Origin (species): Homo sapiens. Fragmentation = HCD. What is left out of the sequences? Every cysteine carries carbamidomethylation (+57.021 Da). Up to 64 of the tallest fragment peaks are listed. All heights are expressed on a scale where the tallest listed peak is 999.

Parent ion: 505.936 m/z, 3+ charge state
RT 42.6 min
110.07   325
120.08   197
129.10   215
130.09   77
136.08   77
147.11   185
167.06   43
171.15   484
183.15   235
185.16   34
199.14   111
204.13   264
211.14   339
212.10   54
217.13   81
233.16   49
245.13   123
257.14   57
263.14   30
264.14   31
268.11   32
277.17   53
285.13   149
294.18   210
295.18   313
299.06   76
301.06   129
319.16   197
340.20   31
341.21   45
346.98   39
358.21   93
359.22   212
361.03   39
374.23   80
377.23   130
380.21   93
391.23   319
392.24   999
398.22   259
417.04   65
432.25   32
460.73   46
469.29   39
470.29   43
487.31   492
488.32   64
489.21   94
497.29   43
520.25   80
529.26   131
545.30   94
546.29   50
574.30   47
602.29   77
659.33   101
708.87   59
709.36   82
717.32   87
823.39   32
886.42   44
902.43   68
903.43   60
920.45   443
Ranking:
1. VVLFHPNYNIN(deam)GK | firm, 99%
Formula: C71H106N18O19
Matched intensity: 41%
Bonds covered: 10 of 12
From protein: Complement factor B (CFB, P00751)
Protein positions: 552-564
Peak labels:
110.07   325 (imm. H)
120.08   197 (imm. F)
129.10   215 (y1-H2O)
130.09   77 (y1-NH3)
136.08   77 (imm. Y)
147.11   185 (y1)
167.06   43 (unknown)
171.15   484 (a2)
183.15   235 (unknown)
185.16   34 (unknown)
199.14   111 (b2)
204.13   264 (y2)
211.14   339 (unknown)
212.10   54 (unknown)
217.13   81 (unknown)
233.16   49 (unknown)
245.13   123 (unknown)
257.14   57 (unknown)
263.14   30 (unknown)
264.14   31 (unknown)
268.11   32 (unknown)
277.17   53 (unknown)
285.13   149 (unknown)
294.18   210 (unknown)
295.18   313 (unknown)
299.06   76 (unknown)
301.06   129 (unknown)
319.16   197 (y3)
340.20   31 (unknown)
341.21   45 (unknown)
346.98   39 (unknown)
358.21   93 (unknown)
359.22   212 (unknown)
361.03   39 (unknown)
374.23   80 (unknown)
377.23   130 (unknown)
380.21   93 (unknown)
391.23   319 (unknown)
392.24   999 (unknown)
398.22   259 (internal LFH)
417.04   65 (unknown)
432.25   32 (y4)
460.73   46 (y8²⁺)
469.29   39 (unknown)
470.29   43 (unknown)
487.31   492 (unknown)
488.32   64 (unknown)
489.21   94 (internal PNYN)
497.29   43 (internal VLFH)
520.25   80 (unknown)
529.26   131 (y9²⁺)
545.30   94 (unknown)
546.29   50 (y5)
574.30   47 (unknown)
602.29   77 (internal PNYNI)
659.33   101 (y11²⁺)
708.87   59 (y12²⁺)
709.36   82 (unknown)
717.32   87 (internal PNYNIN(deam))
823.39   32 (y7)
886.42   44 (unknown)
902.43   68 (unknown)
903.43   60 (y8-NH3)
920.45   443 (y8)